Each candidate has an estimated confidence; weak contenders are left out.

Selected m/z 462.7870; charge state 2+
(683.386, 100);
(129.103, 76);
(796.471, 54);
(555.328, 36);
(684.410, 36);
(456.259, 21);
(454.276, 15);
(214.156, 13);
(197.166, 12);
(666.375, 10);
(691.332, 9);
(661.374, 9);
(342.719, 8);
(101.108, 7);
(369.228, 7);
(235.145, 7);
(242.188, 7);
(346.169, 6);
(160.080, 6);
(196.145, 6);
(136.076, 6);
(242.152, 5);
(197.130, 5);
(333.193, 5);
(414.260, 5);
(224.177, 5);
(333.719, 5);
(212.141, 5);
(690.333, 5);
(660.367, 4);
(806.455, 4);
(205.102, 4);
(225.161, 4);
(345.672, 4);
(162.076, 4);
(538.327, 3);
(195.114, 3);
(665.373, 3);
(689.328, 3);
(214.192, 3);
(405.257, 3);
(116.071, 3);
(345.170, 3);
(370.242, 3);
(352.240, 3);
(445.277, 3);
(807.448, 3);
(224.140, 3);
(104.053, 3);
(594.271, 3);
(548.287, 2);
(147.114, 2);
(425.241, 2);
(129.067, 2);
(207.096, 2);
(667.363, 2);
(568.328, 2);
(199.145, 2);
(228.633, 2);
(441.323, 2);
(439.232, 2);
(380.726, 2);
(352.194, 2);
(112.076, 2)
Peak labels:
ion	m/z
y1 +P	116.07
y3 +PR	369.23
y4 +S	456.26
y4++	228.63
y5 +V	555.33
y6 +Q	683.39
y7 +I	796.47
b2 +KI	242.19
b3 +Q	370.24
b7++	405.26
y4-NH3	439.23
y6-H2O	665.37
y6-H2O++	333.19
b2-H2O	224.18
b2-NH3	225.16
b3-H2O	352.24
a1	101.11
a2	214.19
p-NH3++	454.28
IQ-CO internal	214.16
IQ internal	242.15
Peptide: KIQVSPRP
Confidence: 99%
Mods: none
Precursor mass error: +4.5 ppm
Matched intensity: 51%
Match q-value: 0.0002
Protein match: NADH-quinone oxidoreductase subunit (C3Y92_12745, A0A4P6HMV0)
Protein positions: 123-130
Measured neutral mass: 923.559 Da

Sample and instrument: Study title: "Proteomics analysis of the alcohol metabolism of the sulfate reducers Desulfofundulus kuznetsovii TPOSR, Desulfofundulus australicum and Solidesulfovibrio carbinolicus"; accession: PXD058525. Sample details: material: cells; genotype: wild type; treatment: electron donor: methanol; dose: 20 mM; medium: sulfate basal medium with cobalt and vitamin B12; time: mid-exponential phase. The digesting enzyme was trypsin. Setup: Orbitrap Exploris 480, HCD.